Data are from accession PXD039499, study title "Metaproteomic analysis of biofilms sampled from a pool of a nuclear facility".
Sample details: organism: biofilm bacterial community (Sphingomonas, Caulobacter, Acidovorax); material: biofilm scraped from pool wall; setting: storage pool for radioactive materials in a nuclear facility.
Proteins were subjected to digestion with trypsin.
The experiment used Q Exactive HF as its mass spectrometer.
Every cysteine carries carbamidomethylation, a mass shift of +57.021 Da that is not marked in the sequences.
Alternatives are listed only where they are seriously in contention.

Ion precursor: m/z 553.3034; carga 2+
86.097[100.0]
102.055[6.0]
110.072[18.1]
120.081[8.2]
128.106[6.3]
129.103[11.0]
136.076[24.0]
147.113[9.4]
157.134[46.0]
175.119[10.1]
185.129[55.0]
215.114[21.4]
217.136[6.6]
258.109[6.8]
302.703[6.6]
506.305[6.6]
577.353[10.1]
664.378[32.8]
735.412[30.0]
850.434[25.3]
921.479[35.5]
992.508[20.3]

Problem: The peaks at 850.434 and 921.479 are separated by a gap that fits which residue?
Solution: The two peaks differ by 71.045; this matches alanine (A), residue mass 71.037.

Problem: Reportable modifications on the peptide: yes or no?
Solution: None.

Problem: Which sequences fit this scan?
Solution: LAADASALFAR
Confidence in the match: 99%

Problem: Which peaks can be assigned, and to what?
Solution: 175.119: y(1) | 506.305: y(4) | 577.353: y(5) | 664.378: y(6) | 735.412: y(7) | 850.434: y(8) | 921.479: y(9) | 992.508: y(10) | 185.129: b(2) | 157.134: a(2) | 258.109: int AAD | 86.097: Imm-L/I | 120.081: Imm-F

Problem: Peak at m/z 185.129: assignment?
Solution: Assignment for m/z 185.129: b(2), i.e. the first 2 residues (LA), charge 1+.